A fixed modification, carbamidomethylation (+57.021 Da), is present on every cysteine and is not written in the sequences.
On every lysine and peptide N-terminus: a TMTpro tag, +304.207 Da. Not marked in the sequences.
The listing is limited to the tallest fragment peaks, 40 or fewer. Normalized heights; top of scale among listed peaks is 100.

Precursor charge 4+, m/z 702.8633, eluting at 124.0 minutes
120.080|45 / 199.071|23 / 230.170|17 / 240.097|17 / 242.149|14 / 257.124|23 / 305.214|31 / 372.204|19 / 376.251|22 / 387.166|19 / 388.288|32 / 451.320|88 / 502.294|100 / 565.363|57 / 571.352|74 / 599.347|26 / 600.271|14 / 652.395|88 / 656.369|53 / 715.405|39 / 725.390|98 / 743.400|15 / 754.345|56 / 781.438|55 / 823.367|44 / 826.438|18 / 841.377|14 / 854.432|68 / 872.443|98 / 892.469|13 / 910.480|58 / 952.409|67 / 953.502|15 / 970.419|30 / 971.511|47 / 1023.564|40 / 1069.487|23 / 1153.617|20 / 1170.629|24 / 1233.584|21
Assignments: 451.320 -> y1 | 565.363 -> y2 | 652.395 -> y3 | 781.438 -> y4 | 910.480 -> y5 | 1023.564 -> y6 | 1170.629 -> y7 | 376.251 -> b1 | 600.271 -> b3 | 754.345 -> b5 | 841.377 -> b6 | 970.419 -> b7 | 1069.487 -> b8 | 892.469 -> y5-H2O | 502.294 -> b3-H3PO4 | 599.347 -> b4-H3PO4 | 656.369 -> b5-H3PO4 | 743.400 -> b6-H3PO4 | 823.367 -> b6-H2O | 872.443 -> b7-H3PO4 | 952.409 -> b7-H2O | 971.511 -> b8-H3PO4 | 242.149 -> internal LQ | 257.124 -> internal QQ | 120.080 -> immonium F | 305.214 -> cleaved tag
Assignment: AGS[Phospho]PGSEVVTLQQFLEESNK - 0.99
Mods: phosphorylation on S3; Monoisotopic mass: 2807.4240 Da; Precursor mass error: +0.1 ppm; Share of listed intensity explained: 70%; Backbone bonds with an ion: 13 of 19; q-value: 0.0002; Species: Mus musculus; Observed mass: 2807.424 Da; Residues the ladder does not order: G2-S3, P4-G5, V9-Q13

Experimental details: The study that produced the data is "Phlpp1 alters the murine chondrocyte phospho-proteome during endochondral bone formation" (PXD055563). Species of origin: Mus musculus. Sample details: material: chondrocytes; extract: phosphopeptide enriched (Fe-NTA); fraction: 09. Digestion: trypsin. Data were collected on Orbitrap Fusion Lumos.